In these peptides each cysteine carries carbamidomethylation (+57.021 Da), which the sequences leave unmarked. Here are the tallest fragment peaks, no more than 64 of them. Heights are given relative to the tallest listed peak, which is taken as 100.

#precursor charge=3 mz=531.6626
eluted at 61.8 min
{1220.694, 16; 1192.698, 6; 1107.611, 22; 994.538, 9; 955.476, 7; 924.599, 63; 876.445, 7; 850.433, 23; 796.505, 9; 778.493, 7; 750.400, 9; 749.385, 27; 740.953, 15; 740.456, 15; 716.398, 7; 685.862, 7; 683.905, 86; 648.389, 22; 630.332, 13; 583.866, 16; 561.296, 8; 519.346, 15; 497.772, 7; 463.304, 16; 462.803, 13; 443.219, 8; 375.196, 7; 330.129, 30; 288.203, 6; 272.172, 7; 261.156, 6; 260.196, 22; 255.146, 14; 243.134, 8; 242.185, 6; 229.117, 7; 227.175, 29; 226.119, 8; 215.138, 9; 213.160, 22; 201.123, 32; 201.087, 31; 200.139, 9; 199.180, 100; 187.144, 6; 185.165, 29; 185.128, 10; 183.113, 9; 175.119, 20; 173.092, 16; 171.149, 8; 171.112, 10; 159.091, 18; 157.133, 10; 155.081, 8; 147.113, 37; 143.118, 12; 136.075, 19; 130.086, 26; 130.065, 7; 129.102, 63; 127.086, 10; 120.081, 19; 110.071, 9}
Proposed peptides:
1) LLAEELPLRQGILK [very high]
Modifications: none; Formula: C73H129N19O20; Calculated mass: 1591.9661 Da; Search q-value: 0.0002; Species: Mus musculus; Order not fixed by the main ion series: P7-G11
Peak labels: 129.102 -> y(1)-H2O | 130.086 -> y(1)-NH3 | 143.118 -> int. GI-CO | 147.113 -> y(1) | 157.133 -> int. LA-CO | 171.112 -> int. GI | 173.092 -> int. AE-CO | 185.128 -> int. LA | 187.144 -> y(3)++ | 199.180 -> a(2) | 201.087 -> int. AE | 215.138 -> int. EL-CO | 227.175 -> b(2) | 242.185 -> y(2)-H2O | 243.134 -> int. EL | 260.196 -> y(2) | 330.129 -> int. AEE | 462.803 -> y(8)++ | 519.346 -> y(9)++ | 583.866 -> y(10)++ | 648.389 -> y(11)++ | 683.905 -> y(12)++ | 924.599 -> y(8) | 1192.698 -> a(11) | 1220.694 -> b(11)

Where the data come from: Sample species: Mus musculus. Protease used: trypsin. Mass spectrometer: Q Exactive HF. Fragmentation method: HCD.